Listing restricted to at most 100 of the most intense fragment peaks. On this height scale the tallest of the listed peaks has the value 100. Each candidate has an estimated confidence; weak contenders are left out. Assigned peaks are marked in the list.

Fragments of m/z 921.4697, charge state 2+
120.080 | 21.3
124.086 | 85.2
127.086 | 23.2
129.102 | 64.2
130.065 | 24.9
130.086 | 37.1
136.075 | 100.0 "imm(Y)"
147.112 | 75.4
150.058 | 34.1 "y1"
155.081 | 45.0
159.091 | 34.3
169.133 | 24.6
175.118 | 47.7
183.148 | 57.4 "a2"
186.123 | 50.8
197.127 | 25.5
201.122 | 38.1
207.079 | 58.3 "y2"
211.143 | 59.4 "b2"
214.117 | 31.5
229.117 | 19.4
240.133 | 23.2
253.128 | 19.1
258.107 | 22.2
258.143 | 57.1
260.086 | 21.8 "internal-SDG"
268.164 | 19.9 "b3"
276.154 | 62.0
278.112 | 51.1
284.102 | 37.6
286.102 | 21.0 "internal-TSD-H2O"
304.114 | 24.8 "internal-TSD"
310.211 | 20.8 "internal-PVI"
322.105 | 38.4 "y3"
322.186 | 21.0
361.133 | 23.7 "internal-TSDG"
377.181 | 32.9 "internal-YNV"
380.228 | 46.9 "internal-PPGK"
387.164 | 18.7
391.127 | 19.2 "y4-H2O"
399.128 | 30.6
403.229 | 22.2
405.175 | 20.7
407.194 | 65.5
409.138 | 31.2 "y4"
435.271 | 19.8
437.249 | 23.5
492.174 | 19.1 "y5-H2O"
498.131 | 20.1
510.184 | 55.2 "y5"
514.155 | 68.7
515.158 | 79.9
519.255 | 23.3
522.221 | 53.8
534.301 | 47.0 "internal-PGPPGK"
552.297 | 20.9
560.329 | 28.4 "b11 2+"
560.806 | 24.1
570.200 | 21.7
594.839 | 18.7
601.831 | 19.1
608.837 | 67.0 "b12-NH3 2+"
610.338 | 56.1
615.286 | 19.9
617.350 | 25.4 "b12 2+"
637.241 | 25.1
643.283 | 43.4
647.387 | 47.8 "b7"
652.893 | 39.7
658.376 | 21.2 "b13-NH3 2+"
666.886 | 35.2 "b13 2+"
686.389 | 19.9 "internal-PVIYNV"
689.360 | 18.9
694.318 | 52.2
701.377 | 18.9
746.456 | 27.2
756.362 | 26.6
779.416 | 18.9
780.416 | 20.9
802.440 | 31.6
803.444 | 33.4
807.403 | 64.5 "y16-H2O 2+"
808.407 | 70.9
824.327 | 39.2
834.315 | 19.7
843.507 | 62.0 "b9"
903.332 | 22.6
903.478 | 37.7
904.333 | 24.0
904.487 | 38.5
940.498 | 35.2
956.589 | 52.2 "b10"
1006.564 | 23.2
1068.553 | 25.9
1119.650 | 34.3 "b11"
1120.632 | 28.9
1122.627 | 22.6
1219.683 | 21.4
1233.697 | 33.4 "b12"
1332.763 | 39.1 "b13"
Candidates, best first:
- IPGPPGKPVIYNVTSDGM, probability 0.99
Calculated mass: 1840.9393 Da
Error: -7.9 ppm
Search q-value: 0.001
Species: Mus musculus
Specificity: one end was not made by the enzyme
Order not fixed by the main ion series: I1-P2, P4-K7, P8-V9

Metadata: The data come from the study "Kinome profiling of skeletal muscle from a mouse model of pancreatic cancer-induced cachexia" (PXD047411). This one is from Mus musculus. The study examines how pancreatic cancer-induced cachexia changes the active kinome of skeletal muscle. Mice received orthotopic pancreatic cancer cells or a sham surgery. Quadriceps muscle was collected when tumour-bearing mice showed cachexia and was profiled by kinase inhibitor bead enrichment and LC-MS/MS. The proteins had been digested by trypsin. The instrument in this experiment was Q Exactive HF; ions were fragmented by HCD.